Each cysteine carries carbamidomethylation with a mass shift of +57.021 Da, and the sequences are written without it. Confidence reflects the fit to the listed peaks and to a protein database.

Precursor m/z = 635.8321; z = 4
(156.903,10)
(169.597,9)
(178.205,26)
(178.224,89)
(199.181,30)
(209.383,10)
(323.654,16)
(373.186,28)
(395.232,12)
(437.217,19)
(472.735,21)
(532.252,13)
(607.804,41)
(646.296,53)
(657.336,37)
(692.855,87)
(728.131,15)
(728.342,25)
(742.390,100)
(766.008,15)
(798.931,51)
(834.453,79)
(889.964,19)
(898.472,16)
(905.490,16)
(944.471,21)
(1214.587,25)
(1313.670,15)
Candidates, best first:
1. QQQFNVQALVAVGDHASK(gg)QMVK (0.60)
2. QQQFNVQALVAVGDHASKQMVK(gg) (0.30)
Source protein: Aspartate--tRNA ligase, cytoplasmic (DARS1, P14868); Protein positions: 82-103; Measured neutral mass: 2539.299 Da
Peak identities (first sequence):
  742.390 y13 2+
  692.855 y12 2+
  834.453 y6
  646.296 b5
  798.931 y14 2+
  607.804 y10 2+
  657.336 y11 2+
  728.342 b6-NH3
  1214.587 y10
  889.964 y16-NH3 2+
  898.472 y16 2+
  905.490 y7
  1313.670 y11
  532.252 b4

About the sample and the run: The specimen is from Homo sapiens. Digestion enzyme: trypsin. Tandem mass spectra were obtained on Orbitrap Fusion Lumos by means of HCD fragmentation.